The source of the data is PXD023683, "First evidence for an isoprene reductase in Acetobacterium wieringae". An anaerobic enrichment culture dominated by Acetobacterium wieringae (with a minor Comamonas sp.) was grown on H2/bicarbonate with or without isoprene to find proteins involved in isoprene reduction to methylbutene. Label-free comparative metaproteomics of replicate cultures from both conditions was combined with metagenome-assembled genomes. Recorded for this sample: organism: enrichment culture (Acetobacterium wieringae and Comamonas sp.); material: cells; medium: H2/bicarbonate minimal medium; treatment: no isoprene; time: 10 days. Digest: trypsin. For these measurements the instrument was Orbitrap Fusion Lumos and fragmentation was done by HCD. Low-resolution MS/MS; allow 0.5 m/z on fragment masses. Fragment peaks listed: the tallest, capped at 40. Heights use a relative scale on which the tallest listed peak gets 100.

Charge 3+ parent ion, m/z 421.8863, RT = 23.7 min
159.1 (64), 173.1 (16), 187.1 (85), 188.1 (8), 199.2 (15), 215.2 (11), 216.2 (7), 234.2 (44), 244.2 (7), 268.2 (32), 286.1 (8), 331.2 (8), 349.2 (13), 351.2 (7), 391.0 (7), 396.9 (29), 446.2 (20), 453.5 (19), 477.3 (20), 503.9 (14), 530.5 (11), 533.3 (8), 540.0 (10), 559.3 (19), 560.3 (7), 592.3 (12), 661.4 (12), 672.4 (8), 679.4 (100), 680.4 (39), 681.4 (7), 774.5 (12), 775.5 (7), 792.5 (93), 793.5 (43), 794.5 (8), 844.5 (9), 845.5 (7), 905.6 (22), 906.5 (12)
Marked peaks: 234.2 is y2 +SK, 349.2 is y3 +D, 477.3 is y4 +K, 592.3 is y5 +D, 679.4 is y6 +S, 792.5 is y7 +I, 396.9 is y7^2+, 905.6 is y8 +I, 453.5 is y8^2+, 503.9 is y9^2+ +T, 187.1 is b2 +GE, 672.4 is b7, 559.3 is b11^2+, 661.4 is y6-H2O, 774.5 is y7-H2O, 530.5 is y10-H2O^2+, 159.1 is a2, 680.4 is y6 isotope, 793.5 is y7 isotope, 906.5 is y8 isotope
Peptide call: GEATIISDKDSK
Match confidence: 99%
Modifications: none
Precursor error: +1.3 ppm
Backbone bonds with an ion: 10 of 11
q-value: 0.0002
Neutral mass: 1262.637 Da